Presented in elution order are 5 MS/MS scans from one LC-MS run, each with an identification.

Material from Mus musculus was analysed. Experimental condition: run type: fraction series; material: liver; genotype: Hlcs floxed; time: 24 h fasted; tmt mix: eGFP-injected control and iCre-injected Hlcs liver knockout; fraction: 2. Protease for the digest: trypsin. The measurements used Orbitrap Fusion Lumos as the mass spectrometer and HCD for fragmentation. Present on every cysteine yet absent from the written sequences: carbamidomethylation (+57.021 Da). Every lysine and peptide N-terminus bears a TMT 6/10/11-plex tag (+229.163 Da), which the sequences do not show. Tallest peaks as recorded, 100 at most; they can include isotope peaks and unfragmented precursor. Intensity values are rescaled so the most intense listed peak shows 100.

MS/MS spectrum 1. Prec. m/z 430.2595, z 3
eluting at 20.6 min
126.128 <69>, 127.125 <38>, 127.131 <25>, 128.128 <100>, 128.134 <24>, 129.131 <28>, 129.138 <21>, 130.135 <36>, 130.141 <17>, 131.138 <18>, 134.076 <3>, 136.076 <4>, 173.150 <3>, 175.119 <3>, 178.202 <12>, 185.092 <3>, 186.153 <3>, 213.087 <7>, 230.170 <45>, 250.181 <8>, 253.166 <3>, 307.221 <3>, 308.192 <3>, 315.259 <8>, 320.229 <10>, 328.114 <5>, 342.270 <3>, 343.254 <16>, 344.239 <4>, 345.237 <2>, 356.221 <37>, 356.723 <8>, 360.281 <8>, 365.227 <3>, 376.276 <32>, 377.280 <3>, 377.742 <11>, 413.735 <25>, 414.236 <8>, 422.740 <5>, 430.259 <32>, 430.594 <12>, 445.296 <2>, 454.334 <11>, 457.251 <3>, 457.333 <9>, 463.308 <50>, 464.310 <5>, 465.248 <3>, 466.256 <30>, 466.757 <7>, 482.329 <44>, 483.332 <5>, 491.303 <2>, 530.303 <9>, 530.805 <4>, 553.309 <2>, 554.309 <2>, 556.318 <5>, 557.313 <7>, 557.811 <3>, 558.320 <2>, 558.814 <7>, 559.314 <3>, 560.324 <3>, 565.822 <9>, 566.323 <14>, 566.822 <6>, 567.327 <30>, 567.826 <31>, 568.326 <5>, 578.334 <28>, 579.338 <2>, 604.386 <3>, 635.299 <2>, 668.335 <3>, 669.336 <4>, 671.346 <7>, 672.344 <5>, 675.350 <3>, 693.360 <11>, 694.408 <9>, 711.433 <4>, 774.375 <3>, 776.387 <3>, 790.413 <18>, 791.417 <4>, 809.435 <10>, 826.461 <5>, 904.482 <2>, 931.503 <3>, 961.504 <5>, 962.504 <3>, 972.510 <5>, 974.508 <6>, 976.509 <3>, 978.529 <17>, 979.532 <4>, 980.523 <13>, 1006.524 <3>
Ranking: {"LRPDDSK": "99%"}
Precursor error: +1.1 ppm | Cleavages seen: 6 of 6 | Neutral mass: 1287.757 Da
Ions assigned: 126.128 reporter ion; 127.125 reporter ion; 127.131 reporter ion; 128.128 reporter ion; 128.134 reporter ion; 129.131 reporter ion; 129.138 reporter ion; 130.135 reporter ion; 130.141 reporter ion; 131.138 reporter ion; 185.092 int(PD-CO); 213.087 int(PD); 230.170 whole tag; 250.181 b2++; 315.259 a1; 328.114 int(PDD); 343.254 b1; 356.221 b4++; 356.723 b4++ iso1; 376.276 y1; 377.280 y1 iso1; 413.735 b5++; 414.236 b5++ iso1; 430.259 p+++; 430.594 p+++ iso1; 445.296 y2-H2O; 457.251 b6++; 463.308 y2; 464.310 y2 iso1; 465.248 y6-NH3++; 482.329 b2-NH3; 483.332 b2-NH3 iso1; 560.324 y3-H2O; 578.334 y3; 579.338 y3 iso1; 675.350 y4-H2O; 693.360 y4; 694.408 b4-NH3; 711.433 b4; 790.413 y5; 791.417 y5 iso1; 809.435 b5-NH3; 826.461 b5

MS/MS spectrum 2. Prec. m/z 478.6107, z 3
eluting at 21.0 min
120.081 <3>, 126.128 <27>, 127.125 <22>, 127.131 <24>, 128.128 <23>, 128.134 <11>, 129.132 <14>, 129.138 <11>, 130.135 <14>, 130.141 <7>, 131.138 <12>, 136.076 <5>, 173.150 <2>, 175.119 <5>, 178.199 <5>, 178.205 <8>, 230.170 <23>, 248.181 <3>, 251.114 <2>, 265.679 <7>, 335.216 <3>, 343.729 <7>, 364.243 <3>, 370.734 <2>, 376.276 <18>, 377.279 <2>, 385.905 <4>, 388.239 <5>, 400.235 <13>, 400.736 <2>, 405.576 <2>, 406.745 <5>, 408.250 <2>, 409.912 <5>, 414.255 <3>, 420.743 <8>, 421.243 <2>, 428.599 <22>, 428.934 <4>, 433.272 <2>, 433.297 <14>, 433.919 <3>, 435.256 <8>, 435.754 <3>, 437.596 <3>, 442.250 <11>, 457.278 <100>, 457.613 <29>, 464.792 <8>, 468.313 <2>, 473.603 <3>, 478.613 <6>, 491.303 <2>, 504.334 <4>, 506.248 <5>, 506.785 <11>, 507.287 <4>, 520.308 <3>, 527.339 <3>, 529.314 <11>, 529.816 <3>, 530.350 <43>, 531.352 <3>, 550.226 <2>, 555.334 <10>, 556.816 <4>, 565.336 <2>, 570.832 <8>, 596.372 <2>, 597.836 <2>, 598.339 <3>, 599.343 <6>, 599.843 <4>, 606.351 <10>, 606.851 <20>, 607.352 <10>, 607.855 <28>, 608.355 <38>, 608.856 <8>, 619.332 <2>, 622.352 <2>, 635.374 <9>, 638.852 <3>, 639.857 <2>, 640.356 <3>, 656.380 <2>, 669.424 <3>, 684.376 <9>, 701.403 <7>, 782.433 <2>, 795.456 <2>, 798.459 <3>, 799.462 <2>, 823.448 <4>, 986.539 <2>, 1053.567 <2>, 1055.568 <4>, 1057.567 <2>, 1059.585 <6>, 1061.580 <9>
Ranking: {"M(+15.99)ELERPGK": "99%"}
Precursor error: -0.8 ppm | Cleavages seen: 7 of 7 | Neutral mass: 1432.810 Da
Ions assigned: 126.128 reporter ion; 127.125 reporter ion; 127.131 reporter ion; 128.128 reporter ion; 128.134 reporter ion; 129.132 reporter ion; 129.138 reporter ion; 130.135 reporter ion; 130.141 reporter ion; 131.138 reporter ion; 230.170 whole tag; 265.679 y3++; 335.216 y4-NH3++; 343.729 y4++; 376.276 y1; 377.279 y1 iso1; 408.250 y5++; 433.297 y2; 442.250 b2-CH4SO; 457.278 p-CH4SO+++; 457.613 p-CH4SO+++ iso1; 464.792 y6++; 478.613 p+++; 506.248 b2; 520.308 y7-H2O++; 529.314 y7++; 529.816 y7++ iso1; 530.350 y3; 531.352 y3 iso1; 555.334 b3-CH4SO; 619.332 b3; 669.424 y4-NH3; 684.376 b4-CH4SO; 798.459 y5-NH3; 799.462 y5-NH3 iso1

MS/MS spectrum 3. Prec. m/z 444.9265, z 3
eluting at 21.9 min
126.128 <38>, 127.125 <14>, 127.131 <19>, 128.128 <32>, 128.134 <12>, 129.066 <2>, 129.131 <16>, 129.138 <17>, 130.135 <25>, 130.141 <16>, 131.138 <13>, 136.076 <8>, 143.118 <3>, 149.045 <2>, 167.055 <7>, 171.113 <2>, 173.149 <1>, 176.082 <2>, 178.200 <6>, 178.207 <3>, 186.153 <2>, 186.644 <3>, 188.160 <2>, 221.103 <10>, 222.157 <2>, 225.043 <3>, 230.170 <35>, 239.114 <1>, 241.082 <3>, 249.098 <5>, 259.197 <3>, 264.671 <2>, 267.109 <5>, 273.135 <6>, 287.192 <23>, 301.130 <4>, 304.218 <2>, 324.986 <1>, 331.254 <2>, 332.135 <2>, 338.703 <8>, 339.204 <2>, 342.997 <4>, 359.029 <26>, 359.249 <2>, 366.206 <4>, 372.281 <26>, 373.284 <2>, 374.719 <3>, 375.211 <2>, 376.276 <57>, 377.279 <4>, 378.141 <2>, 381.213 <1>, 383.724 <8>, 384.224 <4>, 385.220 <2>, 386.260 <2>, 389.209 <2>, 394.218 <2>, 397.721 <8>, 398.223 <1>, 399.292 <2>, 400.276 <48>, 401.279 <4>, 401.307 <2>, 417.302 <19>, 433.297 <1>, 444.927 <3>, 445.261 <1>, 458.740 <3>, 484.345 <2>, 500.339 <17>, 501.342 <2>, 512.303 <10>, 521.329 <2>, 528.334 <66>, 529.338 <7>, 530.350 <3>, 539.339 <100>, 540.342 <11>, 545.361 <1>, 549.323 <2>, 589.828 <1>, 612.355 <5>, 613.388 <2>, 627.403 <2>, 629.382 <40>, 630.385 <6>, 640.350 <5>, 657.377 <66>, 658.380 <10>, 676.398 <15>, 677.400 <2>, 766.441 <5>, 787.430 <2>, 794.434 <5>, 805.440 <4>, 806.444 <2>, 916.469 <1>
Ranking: {"GIQEHYK": "99%"}
Precursor error: -2.0 ppm | Cleavages seen: 6 of 6 | Neutral mass: 1331.758 Da
Ions assigned: 126.128 reporter ion; 127.125 reporter ion; 127.131 reporter ion; 128.128 reporter ion; 128.134 reporter ion; 129.131 reporter ion; 129.138 reporter ion; 130.135 reporter ion; 130.141 reporter ion; 131.138 reporter ion; 136.076 Y immonium; 230.170 whole tag; 239.114 int(EH-CO); 249.098 int(EH-H2O); 259.197 a1; 267.109 int(EH); 273.135 int(HY-CO); 287.192 b1; 301.130 int(HY); 338.703 y3++; 339.204 y3++ iso1; 359.249 y1-NH3; 372.281 a2; 373.284 a2 iso1; 376.276 y1; 377.279 y1 iso1; 389.209 b5-NH3++; 394.218 y4-H2O++; 397.721 b5++; 398.223 b5++ iso1; 400.276 b2; 401.279 b2 iso1; 444.927 p+++; 445.261 p+++ iso1; 458.740 y5-NH3++; 500.339 a3; 501.342 a3 iso1; 521.329 y2-H2O; 528.334 b3; 529.338 b3 iso1; 539.339 y2; 540.342 y2 iso1; 629.382 a4; 630.385 a4 iso1; 640.350 b4-NH3; 657.377 b4; 658.380 b4 iso1; 676.398 y3; 677.400 y3 iso1; 766.441 a5; 787.430 y4-H2O; 794.434 b5; 805.440 y4; 806.444 y4 iso1; 916.469 y5-NH3

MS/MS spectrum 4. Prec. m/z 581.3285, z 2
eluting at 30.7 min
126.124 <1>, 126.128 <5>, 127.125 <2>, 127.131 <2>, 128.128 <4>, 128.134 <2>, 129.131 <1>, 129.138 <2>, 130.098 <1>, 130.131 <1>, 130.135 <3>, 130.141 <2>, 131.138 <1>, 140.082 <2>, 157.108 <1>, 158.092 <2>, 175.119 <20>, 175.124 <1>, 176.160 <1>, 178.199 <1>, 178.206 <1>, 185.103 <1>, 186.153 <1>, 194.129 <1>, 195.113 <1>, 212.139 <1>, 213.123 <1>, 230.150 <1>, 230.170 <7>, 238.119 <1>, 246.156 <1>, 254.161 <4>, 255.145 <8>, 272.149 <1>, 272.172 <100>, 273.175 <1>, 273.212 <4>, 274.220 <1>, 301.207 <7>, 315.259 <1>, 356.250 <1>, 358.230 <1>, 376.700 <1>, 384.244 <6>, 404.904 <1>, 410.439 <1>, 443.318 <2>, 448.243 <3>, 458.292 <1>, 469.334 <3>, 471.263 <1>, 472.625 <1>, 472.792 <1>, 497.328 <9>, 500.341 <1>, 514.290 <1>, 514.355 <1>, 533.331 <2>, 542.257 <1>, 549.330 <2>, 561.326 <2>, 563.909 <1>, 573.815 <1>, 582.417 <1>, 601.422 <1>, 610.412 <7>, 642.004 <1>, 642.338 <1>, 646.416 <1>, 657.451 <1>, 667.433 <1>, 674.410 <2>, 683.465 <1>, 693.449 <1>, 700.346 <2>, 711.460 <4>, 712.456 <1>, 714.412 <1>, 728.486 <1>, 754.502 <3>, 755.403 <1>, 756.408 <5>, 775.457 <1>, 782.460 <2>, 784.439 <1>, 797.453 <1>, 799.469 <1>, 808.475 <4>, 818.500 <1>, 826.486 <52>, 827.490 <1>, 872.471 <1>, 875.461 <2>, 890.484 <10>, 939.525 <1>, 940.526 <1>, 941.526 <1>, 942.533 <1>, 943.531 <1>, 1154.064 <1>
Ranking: {"AM(+15.99)LLTDPR": "99%"}
Precursor error: -0.2 ppm | Cleavages seen: 7 of 7 | Neutral mass: 1160.642 Da
Ions assigned: 126.124 reporter ion; 126.128 reporter ion; 127.125 reporter ion; 127.131 reporter ion; 128.128 reporter ion; 128.134 reporter ion; 129.131 reporter ion; 129.138 reporter ion; 130.131 reporter ion; 130.135 reporter ion; 130.141 reporter ion; 131.138 reporter ion; 157.108 y1-H2O; 158.092 y1-NH3; 175.119 y1; 230.170 whole tag; 254.161 y2-H2O; 255.145 y2-NH3; 272.172 y2; 273.175 y2 iso1; 273.212 a1; 301.207 b1; 384.244 b2-CH4SO; 448.243 b2; 497.328 b3-CH4SO; 533.331 a3; 549.330 p-CH4SO++; 561.326 b3; 610.412 b4-CH4SO; 646.416 a4; 674.410 b4; 711.460 b5-CH4SO; 714.412 y6; 775.457 b5; 797.453 y7-CH4SO; 826.486 b6-CH4SO; 827.490 b6-CH4SO iso1; 872.471 b6-H2O; 890.484 b6

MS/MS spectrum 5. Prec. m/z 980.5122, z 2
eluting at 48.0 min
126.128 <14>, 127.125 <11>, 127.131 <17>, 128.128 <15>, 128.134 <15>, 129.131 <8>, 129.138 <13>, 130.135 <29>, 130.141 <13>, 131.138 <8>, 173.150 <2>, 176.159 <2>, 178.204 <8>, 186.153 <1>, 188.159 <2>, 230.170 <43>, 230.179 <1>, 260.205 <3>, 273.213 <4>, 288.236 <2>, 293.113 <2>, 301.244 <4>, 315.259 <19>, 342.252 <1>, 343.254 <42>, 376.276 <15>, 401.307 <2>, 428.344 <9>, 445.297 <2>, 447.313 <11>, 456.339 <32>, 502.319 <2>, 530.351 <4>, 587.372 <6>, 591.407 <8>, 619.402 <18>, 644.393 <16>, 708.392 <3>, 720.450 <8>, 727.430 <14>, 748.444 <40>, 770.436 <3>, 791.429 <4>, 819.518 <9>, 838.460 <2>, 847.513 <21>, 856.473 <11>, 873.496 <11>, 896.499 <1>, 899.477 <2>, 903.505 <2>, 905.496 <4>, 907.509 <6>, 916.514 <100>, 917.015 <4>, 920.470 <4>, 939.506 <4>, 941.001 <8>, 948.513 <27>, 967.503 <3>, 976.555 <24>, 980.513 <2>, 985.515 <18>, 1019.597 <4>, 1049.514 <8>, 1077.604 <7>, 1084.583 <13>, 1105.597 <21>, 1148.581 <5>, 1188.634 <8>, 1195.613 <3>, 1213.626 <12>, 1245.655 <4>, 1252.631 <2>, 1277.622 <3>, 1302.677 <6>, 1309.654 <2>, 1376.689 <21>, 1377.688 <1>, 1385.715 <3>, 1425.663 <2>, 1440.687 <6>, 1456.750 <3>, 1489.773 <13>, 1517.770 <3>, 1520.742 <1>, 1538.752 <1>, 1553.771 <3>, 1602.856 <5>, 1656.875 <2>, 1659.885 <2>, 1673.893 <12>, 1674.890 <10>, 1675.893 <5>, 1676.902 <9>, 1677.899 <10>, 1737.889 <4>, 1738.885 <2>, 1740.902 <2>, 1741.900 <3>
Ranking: {"LIYEVEEM(+15.99)GGM(+15.99)AK": "99%"}
Precursor error: -0.0 ppm | Cleavages seen: 11 of 12 | Neutral mass: 1959.010 Da
Ions assigned: 126.128 reporter ion; 127.125 reporter ion; 127.131 reporter ion; 128.128 reporter ion; 128.134 reporter ion; 129.131 reporter ion; 129.138 reporter ion; 130.135 reporter ion; 130.141 reporter ion; 131.138 reporter ion; 230.170 whole tag; 315.259 a1; 343.254 b1; 376.276 y1; 428.344 a2; 447.313 y2; 456.339 b2; 530.351 y3-CH4SO; 587.372 y4-CH4SO; 591.407 a3; 619.402 b3; 644.393 y5-CH4SO; 708.392 y5; 720.450 a4; 748.444 b4; 791.429 y6-CH4SO; 819.518 a5; 847.513 b5; 920.470 y7-CH4SO; 948.513 p-CH4SO++; 976.555 b6; 980.513 p++; 1049.514 y8-CH4SO; 1077.604 a7; 1105.597 b7; 1148.581 y9-CH4SO; 1188.634 b8-CH4SO; 1245.655 b9-CH4SO; 1252.631 b8; 1277.622 y10-CH4SO; 1302.677 b10-CH4SO; 1309.654 b9; 1440.687 y11-CH4SO; 1520.742 b12-CH4SO; 1553.771 y12-CH4SO